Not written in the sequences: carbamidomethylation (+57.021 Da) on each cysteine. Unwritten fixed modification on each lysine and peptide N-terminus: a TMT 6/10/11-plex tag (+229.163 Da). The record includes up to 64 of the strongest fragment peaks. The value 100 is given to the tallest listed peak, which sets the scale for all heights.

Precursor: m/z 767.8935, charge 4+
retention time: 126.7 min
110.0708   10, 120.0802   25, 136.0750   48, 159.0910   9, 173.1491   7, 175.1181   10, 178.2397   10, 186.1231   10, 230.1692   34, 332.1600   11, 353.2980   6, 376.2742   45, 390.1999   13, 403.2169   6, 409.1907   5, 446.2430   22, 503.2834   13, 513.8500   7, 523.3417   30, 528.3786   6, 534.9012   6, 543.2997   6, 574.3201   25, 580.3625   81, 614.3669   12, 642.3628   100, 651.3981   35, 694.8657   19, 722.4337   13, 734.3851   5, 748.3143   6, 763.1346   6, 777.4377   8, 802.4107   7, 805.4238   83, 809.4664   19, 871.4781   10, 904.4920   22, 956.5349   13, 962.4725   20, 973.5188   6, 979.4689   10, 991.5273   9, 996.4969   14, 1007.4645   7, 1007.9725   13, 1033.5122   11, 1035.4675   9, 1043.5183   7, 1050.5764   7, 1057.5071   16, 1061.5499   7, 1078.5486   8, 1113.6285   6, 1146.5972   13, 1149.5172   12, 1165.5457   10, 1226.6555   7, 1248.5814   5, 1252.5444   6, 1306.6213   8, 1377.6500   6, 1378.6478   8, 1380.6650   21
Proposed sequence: DTPVYVSSPTWENHNGVFSAAGFK [high, 99%]
Mods: only the fixed ones; Molecular formula: C135[13C]8H208N32[15N]2O41; Monoisotopic mass: 3067.5445 Da; Matched intensity: 64%; Bond coverage: 16 of 23; Source protein: Aspartate aminotransferase (GOT1, A0ABI7YEG4); Taxon: Felis catus; Neutral mass: 3067.545 Da
Annotated peaks:
110.0708   10 "imm H", 120.0802   25 "imm F", 136.0750   48 "imm Y", 159.0910   9 "imm W", 173.1491   7 "unknown", 175.1181   10 "unknown", 178.2397   10 "unknown", 186.1231   10 "unknown", 230.1692   34 "whole tag", 332.1600   11 "unknown", 353.2980   6 "unknown", 376.2742   45 "y1", 390.1999   13 "unknown", 403.2169   6 "unknown", 409.1907   5 "unknown", 446.2430   22 "b2", 503.2834   13 "unknown", 513.8500   7 "unknown", 523.3417   30 "y2", 528.3786   6 "unknown", 534.9012   6 "unknown", 543.2997   6 "b3", 574.3201   25 "unknown", 580.3625   81 "y3", 614.3669   12 "a4", 642.3628   100 "b4", 651.3981   35 "y4", 694.8657   19 "unknown", 722.4337   13 "y5", 734.3851   5 "unknown", 748.3143   6 "unknown", 763.1346   6 "unknown", 777.4377   8 "unknown", 802.4107   7 "unknown", 805.4238   83 "b5", 809.4664   19 "y6", 871.4781   10 "unknown", 904.4920   22 "b6", 956.5349   13 "y7", 962.4725   20 "unknown", 973.5188   6 "b7-H2O", 979.4689   10 "unknown", 991.5273   9 "b7", 996.4969   14 "unknown", 1007.4645   7 "b16^2", 1007.9725   13 "b16^2 M+1", 1033.5122   11 "unknown", 1035.4675   9 "unknown", 1043.5183   7 "unknown", 1050.5764   7 "unknown", 1057.5071   16 "unknown", 1061.5499   7 "unknown", 1078.5486   8 "b8", 1113.6285   6 "unknown", 1146.5972   13 "unknown", 1149.5172   12 "unknown", 1165.5457   10 "b19-NH3^2", 1226.6555   7 "y10", 1248.5814   5 "unknown", 1252.5444   6 "unknown", 1306.6213   8 "unknown", 1377.6500   6 "unknown", 1378.6478   8 "unknown", 1380.6650   21 "unknown"

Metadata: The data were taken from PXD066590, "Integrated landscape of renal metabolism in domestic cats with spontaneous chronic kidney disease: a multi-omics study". The sample material stems from Felis catus. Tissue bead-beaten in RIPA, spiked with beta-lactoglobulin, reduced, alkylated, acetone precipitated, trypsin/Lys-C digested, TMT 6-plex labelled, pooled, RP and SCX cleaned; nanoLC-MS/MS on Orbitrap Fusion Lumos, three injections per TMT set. Sample conditions: material: kidney medulla. Digestion protease: trypsin. Run on Orbitrap Fusion Lumos.